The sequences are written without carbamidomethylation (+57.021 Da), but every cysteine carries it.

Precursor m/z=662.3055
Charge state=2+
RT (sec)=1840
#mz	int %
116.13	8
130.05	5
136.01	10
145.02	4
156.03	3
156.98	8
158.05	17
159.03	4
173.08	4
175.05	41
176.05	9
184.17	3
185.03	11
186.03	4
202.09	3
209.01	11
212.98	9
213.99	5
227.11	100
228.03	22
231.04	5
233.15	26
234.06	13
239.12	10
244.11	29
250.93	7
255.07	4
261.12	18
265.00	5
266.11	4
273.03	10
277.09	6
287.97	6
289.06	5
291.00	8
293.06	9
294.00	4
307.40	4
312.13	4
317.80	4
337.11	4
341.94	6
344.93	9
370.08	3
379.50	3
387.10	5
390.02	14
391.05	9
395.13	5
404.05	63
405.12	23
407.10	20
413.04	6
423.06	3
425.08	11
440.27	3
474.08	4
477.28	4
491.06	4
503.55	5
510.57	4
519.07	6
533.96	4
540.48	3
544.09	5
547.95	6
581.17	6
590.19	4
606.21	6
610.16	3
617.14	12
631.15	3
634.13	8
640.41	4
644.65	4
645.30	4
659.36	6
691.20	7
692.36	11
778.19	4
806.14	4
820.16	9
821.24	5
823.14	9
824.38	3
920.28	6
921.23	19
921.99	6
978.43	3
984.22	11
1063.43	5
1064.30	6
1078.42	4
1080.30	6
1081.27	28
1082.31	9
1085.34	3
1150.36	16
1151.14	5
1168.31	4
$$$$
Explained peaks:
- 136.01: imm. Y
- 158.05: y1-NH3
- 175.05: y1
- 227.11: b2-NH3
- 244.11: b2
- 273.03: y2-NH3
- 387.10: y4-NH3
- 404.05: y4
- 405.12: y4 isotope
- 519.07: y5
- 590.19: y6
- 691.20: y7
- 820.16: y8
- 821.24: y8 isotope
- 920.28: b8
- 1063.43: y10-NH3
Rank 1: SRPYETADGGN(deam)R - probable, 95%
Elemental formula: C53H82N18O22 | Monoisotopic mass: 1322.5851 Da | Matched intensity: 36% | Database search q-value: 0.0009

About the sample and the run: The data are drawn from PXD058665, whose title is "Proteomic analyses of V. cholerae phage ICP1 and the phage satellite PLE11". Organisms in this study: Vibrio cholerae O1 biovar El Tor str. N16961 and Vibrio phage ICP1_2006_E. Experimental condition: strain: ICP1_2006_Dha_E deltaCRISPR deltacas2-3; material: purified ICP1 virions; genotype: PLE-negative host; treatment: infection with ICP1_2006_Dha_E deltaCRISPR deltacas2-3 at MOI 2.5. Proteolysis was carried out with trypsin. The spectra come from Orbitrap Fusion Lumos, and fragmentation was by HCD. Fragment masses are of low resolution, good to about 0.5 m/z.